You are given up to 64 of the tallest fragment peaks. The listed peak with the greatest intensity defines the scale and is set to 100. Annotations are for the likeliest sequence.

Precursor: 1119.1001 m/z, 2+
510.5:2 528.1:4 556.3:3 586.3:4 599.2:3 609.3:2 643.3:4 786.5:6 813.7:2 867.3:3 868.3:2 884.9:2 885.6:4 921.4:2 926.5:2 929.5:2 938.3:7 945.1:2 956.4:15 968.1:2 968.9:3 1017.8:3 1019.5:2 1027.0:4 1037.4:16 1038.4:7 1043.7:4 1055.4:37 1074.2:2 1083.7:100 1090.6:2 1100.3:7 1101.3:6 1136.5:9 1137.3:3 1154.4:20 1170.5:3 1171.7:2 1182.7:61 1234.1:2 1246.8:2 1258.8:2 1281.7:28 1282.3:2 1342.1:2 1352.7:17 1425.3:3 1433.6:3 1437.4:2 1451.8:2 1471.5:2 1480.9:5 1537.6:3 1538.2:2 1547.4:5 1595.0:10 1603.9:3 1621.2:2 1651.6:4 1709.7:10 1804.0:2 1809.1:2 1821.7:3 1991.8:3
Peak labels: 586.3 = y6; 786.5 = y8 +AE; 1083.7 = y11 +PTV; 1182.7 = y12 +V; 1281.7 = y13 +V; 1480.9 = y15 +QA; 1595.0 = y17 +GG; 1709.7 = y18 +D; 1809.1 = y19 +V; 1027.0 = y21(2+) +ML; 528.1 = b5; 643.3 = b6 +D; 956.4 = b10; 1055.4 = b11 +V; 1154.4 = b12 +V; 1451.8 = b15 +PTV; 867.3 = b9-H2O; 938.3 = b10-H2O; 1037.4 = b11-H2O; 1136.5 = b12-H2O; 1433.6 = b15-H2O; 1804.0 = b19-H2O; 1352.7 = b14 or y14
Peptide matches:
1) SPMLVDGGQAVVPTVAEAVAVAR	0.99
Molecular formula: C97H165N27O31S | Calculated mass: 2236.1886 Da | Error: -1.3 ppm | Matched intensity: 76% | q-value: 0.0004 | Precursor neutral mass: 2236.186 Da | Order not fixed by the main ion series: S1-P2, M3-L4, Q9-A10, P13-V15, A16-E17, A18-R23

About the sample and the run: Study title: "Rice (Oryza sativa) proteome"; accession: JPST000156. The sample was obtained from Oryza sativa. Conditions of this sample: material: undifferentiated cultured cells; extract: tryptic digest. For digestion, trypsin was used. MS instrument: LTQ Orbitrap. Fragment tolerance: 0.5 m/z.